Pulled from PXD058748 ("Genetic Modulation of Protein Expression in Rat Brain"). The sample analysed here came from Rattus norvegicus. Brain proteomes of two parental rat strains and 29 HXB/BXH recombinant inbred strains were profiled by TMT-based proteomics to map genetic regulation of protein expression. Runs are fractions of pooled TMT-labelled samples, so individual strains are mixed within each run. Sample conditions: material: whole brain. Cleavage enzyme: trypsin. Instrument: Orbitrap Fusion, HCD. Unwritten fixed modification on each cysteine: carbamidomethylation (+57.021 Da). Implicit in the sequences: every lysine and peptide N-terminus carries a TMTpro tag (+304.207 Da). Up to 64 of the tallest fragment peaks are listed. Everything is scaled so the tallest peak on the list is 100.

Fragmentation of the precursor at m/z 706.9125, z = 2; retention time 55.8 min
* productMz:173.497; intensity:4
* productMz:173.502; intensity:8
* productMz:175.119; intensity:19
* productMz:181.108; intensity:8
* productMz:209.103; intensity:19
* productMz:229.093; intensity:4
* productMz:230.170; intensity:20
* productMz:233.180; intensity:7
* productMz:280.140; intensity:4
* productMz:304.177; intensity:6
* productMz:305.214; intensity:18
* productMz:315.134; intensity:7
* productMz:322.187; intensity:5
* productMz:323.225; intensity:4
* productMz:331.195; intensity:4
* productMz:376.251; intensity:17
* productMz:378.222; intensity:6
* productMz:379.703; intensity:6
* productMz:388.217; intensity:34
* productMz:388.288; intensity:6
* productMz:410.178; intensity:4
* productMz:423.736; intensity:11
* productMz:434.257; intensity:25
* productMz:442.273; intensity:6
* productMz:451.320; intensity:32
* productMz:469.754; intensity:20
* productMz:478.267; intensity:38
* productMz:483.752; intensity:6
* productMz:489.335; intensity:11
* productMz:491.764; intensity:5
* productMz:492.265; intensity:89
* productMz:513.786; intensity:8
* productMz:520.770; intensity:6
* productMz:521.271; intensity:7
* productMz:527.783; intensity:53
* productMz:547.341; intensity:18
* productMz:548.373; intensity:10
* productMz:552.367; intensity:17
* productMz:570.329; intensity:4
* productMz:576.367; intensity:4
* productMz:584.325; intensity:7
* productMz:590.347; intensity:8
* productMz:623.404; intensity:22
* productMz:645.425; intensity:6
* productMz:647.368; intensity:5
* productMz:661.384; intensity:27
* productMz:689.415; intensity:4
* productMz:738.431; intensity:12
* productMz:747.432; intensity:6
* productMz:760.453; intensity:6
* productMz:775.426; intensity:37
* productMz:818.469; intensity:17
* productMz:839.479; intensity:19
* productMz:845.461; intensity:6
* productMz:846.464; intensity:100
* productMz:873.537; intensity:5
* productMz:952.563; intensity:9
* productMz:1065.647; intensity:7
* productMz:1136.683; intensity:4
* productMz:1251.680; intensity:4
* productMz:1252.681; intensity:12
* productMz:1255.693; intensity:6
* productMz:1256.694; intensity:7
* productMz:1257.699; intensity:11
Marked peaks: 175.12 y1; 305.21 tag ion; 410.18 y3-NH3; 647.37 b3; 760.45 b4; 873.54 b5
Sequences that fit:
1) VENILLHDR, probability 90%
Modified residues: only the fixed ones | Chemical formula: C56[13C]7H106N16[15N]2O18 | Precursor mass error: -0.3 ppm | Protein: AP2-associated protein kinase 1 (Aak1, P0C1X8) | Protein positions: 179-187 | Order taken from the database: V1-N3, L6-D8